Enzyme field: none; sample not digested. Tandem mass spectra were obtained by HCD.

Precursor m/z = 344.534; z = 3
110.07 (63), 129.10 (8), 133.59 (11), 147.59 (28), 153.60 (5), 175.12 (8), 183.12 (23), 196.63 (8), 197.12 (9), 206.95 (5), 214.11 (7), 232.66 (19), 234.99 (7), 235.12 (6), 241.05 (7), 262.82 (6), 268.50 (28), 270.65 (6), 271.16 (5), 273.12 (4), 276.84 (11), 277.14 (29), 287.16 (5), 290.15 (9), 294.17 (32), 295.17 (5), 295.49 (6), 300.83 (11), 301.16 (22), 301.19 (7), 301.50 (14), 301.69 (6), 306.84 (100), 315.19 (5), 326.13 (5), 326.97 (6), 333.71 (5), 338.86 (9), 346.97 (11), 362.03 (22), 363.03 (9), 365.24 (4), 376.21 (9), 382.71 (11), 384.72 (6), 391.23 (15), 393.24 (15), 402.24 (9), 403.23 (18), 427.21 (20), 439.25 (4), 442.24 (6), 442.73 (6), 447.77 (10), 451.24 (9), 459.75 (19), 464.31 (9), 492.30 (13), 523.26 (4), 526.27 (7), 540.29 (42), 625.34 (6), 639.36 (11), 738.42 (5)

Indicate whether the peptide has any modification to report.
No.

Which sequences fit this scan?
1. HRVVHRDL (99%)

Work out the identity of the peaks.
Imm-H 110.07, y4 540.29, b2 294.17, b2-17 277.14, b2^2+ 147.59, y3 403.23, b3 393.24, b4 492.30, y5 639.36, y7^2+ 447.77, precursor-17^3+ 338.86, b3-17 376.21, a4 464.31, b3^2+ 197.12, y4^2+ 270.65, b6-17^2+ 384.72, b7-17^2+ 442.24, y6 738.42, b5^2+ 315.19, a3 365.24, y7-17^2+ 439.25, y4-17 523.26

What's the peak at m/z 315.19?
The peak at m/z 315.19 comes from b5^2+, that is, the first 5 residues (HRVVH), charge 2+.